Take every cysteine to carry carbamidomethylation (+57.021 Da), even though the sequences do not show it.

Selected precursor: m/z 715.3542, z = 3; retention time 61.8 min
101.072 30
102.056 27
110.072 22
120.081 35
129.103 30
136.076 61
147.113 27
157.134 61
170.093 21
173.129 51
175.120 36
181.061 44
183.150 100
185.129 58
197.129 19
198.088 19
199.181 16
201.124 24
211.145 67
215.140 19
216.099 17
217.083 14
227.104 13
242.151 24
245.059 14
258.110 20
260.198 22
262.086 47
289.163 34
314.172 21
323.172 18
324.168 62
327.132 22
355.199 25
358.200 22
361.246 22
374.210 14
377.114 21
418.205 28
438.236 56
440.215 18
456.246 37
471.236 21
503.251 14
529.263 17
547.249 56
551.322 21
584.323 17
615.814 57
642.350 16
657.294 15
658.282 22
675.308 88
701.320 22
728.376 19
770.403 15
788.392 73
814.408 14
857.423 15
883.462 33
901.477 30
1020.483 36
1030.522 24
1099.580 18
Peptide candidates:
  ALESQLQDTQELLQEENR | very strong
PTMs: none
Elemental formula: C88H146N26O36
Calculated monoisotopic mass: 2143.0393 Da
Mass error: +0.7 ppm
Intensity explained: 35%
Species: Homo sapiens
Specificity: one end was not made by the enzyme
Peak identities: y1+ = 175.120, y2+ = 289.163, y3+ = 418.205, y4+ = 547.249, y5+ = 675.308, y6+ = 788.392, y7+ = 901.477, y8+ = 1030.522, b2+ = 185.129, b3+ = 314.172, b5+ = 529.263, b6+ = 642.350, b7+ = 770.403, y5-H2O+ = 657.294, y5-NH3+ = 658.282, y7-H2O+ = 883.462, a2+ = 157.134, immonium Q = 101.072, immonium E = 102.056

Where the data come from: Sample species: Homo sapiens. The sample: strain: SK-MEL-103; material: cells; treatment: bait: FLAG-S-NRAS Q61R; extract: tandem affinity purification (anti-FLAG then S-protein). Cleaved with trypsin. Fragment spectra were generated by HCD and measured on Q Exactive.